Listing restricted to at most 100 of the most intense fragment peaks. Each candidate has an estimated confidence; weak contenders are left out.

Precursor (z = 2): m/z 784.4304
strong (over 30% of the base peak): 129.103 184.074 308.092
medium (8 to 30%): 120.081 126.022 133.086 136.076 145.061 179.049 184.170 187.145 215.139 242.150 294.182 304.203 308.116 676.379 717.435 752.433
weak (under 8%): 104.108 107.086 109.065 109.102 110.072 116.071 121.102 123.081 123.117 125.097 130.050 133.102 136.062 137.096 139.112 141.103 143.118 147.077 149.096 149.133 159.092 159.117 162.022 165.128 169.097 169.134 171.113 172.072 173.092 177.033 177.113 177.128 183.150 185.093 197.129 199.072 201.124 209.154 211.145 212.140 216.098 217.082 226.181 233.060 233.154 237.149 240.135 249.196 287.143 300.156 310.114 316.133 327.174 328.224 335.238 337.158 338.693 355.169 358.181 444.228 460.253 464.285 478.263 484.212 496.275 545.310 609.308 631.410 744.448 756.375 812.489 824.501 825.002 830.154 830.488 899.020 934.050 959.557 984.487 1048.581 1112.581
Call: TLLQKLDFPAM[+15.9949]KF [almost certain, 99%]
Modifications: oxidation on M11
Chemical formula: C74H118N16O19S
Theoretical neutral mass: 1566.8480 Da
Error: -1.1 ppm
Cleavages seen: 7 of 12
Source protein: Lactoylglutathione lyase (Glo1, Q9CPU0)
Residues: 56-68
Protein's organism: Mus musculus
Measured neutral mass: 1566.846 Da
Assigned peaks: 120.081: imm. F; 187.145: a2; 197.129: b2-H2O; 215.139: b2; 294.182: y2; 328.224: b3; 545.310: y5-CH4SO; 609.308: y5; 752.433: p-CH4SO 2+; 756.375: y6; 812.489: b7; 959.557: b8; 984.487: y8; 1048.581: y9-CH4SO; 1112.581: y9

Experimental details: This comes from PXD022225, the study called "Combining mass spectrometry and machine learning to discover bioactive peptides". Source species: Mus musculus. Conditions of this sample: material: liver; strain: C57BL/KS; genotype: Lepr db/+; health: lean control; time: age 15 weeks. The experiment did not involve protease digestion of the sample. The spectra were recorded with HCD fragmentation.